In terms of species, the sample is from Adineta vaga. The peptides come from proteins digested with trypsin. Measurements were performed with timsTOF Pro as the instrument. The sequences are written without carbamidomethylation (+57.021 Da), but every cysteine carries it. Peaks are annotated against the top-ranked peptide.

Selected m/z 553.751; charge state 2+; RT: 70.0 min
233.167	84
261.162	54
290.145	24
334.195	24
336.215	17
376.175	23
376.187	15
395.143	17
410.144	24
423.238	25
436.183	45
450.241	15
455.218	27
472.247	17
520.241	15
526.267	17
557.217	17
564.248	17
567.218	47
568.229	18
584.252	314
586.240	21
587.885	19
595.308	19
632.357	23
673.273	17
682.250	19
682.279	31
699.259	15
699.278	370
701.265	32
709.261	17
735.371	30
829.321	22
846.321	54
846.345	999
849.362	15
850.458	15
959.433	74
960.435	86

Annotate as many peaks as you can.
* 290.145 = y2 +DR
* 584.252 = y4 +MY
* 699.278 = y5 +D
* 846.345 = y6 +F
* 959.433 = y7 +L
* 261.162 = b2 +FL
* 436.183 = y3-NH3
* 567.218 = y4-NH3
* 682.250 = y5-NH3
* 829.321 = y6-NH3
* 233.167 = a2
* 376.187 = internal LFD
* 960.435 = y7 iso1

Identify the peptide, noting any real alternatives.
1. FLFDMYDR	99%

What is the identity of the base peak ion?
m/z 846.345 = y6; the last 6 residues (FDMYDR), charge 1+.

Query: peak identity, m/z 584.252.
That's y4 at m/z 584.252, in other words the last 4 residues (MYDR), charge 1+.

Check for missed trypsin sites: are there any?
No missed cleavages.